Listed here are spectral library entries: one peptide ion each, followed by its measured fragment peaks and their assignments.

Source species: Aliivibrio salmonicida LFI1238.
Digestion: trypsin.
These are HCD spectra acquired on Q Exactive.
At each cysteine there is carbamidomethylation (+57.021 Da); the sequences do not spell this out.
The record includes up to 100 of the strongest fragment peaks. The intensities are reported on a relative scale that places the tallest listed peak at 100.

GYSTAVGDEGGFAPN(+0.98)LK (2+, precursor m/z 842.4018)
120.081   26% [Imm-F]
129.102   38% [y1-H2O]
130.087   11% [y1-NH3]
136.076   65% [Imm-Y]
143.118   10% [int. AV-CO]
145.097   5% [int. TA-CO]
147.113   19% [y1]
155.081   5% [int. TA-H2O]
171.077   23% [int. ST-H2O]
171.113   6% [int. AV]
173.092   13% [int. TA]
175.119   7%
185.092   6% [int. PN(+0.98)-CO]
189.087   5% [int. ST]
193.097   54% [a2]
195.077   5%
196.108   5%
212.103   11%
213.087   25% [int. PN(+0.98)]
219.113   7% [int. FA]
221.092   35% [b2]
224.103   8%
228.135   7% [int. AVG]
232.140   7%
242.113   27% [int. STA-H2O]
242.186   7% [y2-H2O]
247.108   6%
249.124   5%
251.103   5% [int. YS]
254.150   5%
258.109   6%
260.124   13% [int. STA]
260.197   57% [y2]
262.119   6% [int. GGF]
264.109   7%
281.125   7%
284.124   7% [int. APN(+0.98)]
290.114   16% [b3-H2O]
292.129   18%
299.135   10%
308.124   14% [b3]
316.130   6%
317.146   6%
325.187   5%
326.170   17% [int. PN(+0.98)L]
334.140   8%
341.182   4%
345.156   7%
346.140   5%
360.156   7%
363.164   6%
363.202   8%
373.151   26%
375.224   8% [y3]
378.165   7%
380.193   8%
381.177   5%
386.146   5%
391.161   18% [b4-H2O]
391.198   5%
397.208   5% [int. APN(+0.98)L]
398.204   10%
399.167   9%
416.215   5%
417.175   10%
427.161   5%
434.204   8%
444.187   31%
445.210   5%
452.214   13% [a5]
454.266   12% [y4-H2O]
458.298   6%
462.198   24% [b5-H2O]
471.293   32%
472.276   100% [y4]
480.209   12% [b5]
490.227   7%
515.260   6%
516.245   8%
542.330   8%
543.257   9%
543.313   30% [y5]
551.282   6%
561.267   8% [b6-H2O]
616.236   5%
634.245   10%
690.381   5% [y6]
733.317   5% [b8-H2O]
747.407   7% [y7]
803.440   8%
804.426   20% [y8]
932.483   6%
933.469   18% [y9]
988.524   5%
1048.501   13% [y10]
1104.532   21%
1105.518   82% [y11]
1203.598   9%
1204.589   40% [y12]
1275.627   10% [y13]
Estimated confidence: 0.99